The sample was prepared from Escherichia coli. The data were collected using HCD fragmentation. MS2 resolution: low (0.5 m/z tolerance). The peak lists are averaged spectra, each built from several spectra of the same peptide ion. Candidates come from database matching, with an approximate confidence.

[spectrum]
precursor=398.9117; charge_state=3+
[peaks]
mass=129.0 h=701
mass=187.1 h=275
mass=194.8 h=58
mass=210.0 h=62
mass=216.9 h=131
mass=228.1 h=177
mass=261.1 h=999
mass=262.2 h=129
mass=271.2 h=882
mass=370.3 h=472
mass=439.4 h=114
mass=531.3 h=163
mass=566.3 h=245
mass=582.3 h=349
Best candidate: AAQVPVVVAVNK
How sure: fairly high, 90%
Could also be: nothing close
Mods: none
Formula: C54H95N15O15
Calculated monoisotopic mass: 1193.7132 Da
Source protein: Translation initiation factor IF-2 (infB, P0A705)
Peak assignments: 129.0 y1-H2O; 261.1 y2; 271.2 b3; 370.3 b4; 439.4 a5; 566.3 b6